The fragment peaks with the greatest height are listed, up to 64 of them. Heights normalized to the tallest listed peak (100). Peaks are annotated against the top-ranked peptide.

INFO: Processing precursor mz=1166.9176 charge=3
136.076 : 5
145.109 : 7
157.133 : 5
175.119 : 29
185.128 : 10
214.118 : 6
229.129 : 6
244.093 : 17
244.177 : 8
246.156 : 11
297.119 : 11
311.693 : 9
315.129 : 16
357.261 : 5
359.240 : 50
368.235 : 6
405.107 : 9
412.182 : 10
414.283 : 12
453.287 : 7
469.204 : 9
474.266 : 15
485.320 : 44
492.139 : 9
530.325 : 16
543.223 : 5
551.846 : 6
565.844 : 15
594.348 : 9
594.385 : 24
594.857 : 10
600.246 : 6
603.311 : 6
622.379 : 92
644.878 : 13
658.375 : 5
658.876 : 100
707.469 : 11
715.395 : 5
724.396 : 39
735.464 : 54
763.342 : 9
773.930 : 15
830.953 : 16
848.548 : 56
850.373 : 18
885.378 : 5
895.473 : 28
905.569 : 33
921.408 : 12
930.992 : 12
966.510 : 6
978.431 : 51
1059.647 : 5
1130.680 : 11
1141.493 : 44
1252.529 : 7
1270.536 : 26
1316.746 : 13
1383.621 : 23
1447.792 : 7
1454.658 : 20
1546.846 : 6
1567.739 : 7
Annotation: 136.076: Imm-Y, 145.109: cleaved tag, 157.133: int. AL-28, 175.119: y1, 185.128: int. AL, 214.118: int. VN, 229.129: y2-17, 244.093: int. NE, 244.177: b1, 246.156: y2, 297.119: int. NEA-18, 311.693: b5^2, 315.129: int. NEA, 357.261: b2, 359.240: y3, 368.235: b6^2, 405.107: int. C(cam)ED, 412.182: int. PGAGE, 414.283: b3, 453.287: b8^2, 474.266: y4, 485.320: b4, 492.139: int. SC(cam)ED, 530.325: b10^2, 543.223: int. PGAGEM, 565.844: b11^2, 594.385: a5, 603.311: y5, 622.379: b5, 658.876: b13^2, 707.469: a6, 715.395: b14-18^2, 724.396: b14^2, 735.464: b6, 763.342: y6, 773.930: b15^2, 830.953: b16^2, 848.548: b7, 850.373: y7, 895.473: b17^2, 905.569: b8, 921.408: y8, 930.992: b18^2, 966.510: b19^2, 978.431: y9, 1059.647: b10, 1130.680: b11, 1141.493: y10, 1252.529: y11-18, 1270.536: y11, 1316.746: b13, 1383.621: y12, 1447.792: b14, 1454.658: y13, 1546.846: b15, 1567.739: y14
Candidate peptides:
* (itraq4)-VLGAHILGPGAGEMVNEAALALEYGASC(cam)EDIAR, 99%
PTMs: an iTRAQ 4-plex tag on the N-terminus and carbamidomethylation on C28
Elemental formula: C148[13C]3H244N41[15N]O49S2
Mass error: -2.7 ppm
Intensity explained: 95%
Taxon: Mus musculus
Precursor neutral mass: 3497.731 Da
Order taken from the database: P9-G10, G12-E13

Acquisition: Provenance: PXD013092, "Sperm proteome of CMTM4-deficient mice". The sample under study is from Mus musculus. Experimental condition: material: sperm; itraq mix: Cmtm4 knockout and wild type. Proteolysis: trypsin. The spectra were recorded on Q Exactive.